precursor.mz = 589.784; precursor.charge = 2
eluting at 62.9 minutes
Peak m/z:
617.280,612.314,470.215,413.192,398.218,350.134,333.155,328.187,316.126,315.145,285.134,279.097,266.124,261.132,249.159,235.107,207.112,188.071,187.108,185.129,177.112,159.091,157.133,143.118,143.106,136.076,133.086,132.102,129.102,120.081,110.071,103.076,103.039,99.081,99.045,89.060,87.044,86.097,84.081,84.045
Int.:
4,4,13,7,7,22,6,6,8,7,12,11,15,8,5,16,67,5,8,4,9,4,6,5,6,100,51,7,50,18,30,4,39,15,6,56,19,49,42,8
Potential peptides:
* AYDVLFHQW	near certain, 99%
Modified residues: none
Explained intensity: 54%
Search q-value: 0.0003
Peak identities:
* 84.045 = immonium Q-NH3
* 86.097 = immonium L/I
* 110.071 = immonium H
* 120.081 = immonium F
* 136.076 = immonium Y
* 159.091 = immonium W
* 207.112 = a2+
* 235.107 = b2+
* 266.124 = HQ internal
* 279.097 = YD internal
* 285.134 = FH internal
* 315.145 = y2-H2O+
* 316.126 = y2-NH3+
* 328.187 = DVL internal
* 333.155 = y2+
* 350.134 = b3+
* 398.218 = LFH internal
* 413.192 = FHQ internal
* 470.215 = y3+
* 617.280 = y4+

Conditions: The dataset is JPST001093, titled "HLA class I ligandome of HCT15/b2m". Sample species: Homo sapiens. These peptides were analyzed without prior protease digestion. Mass spectrometer: Q Exactive.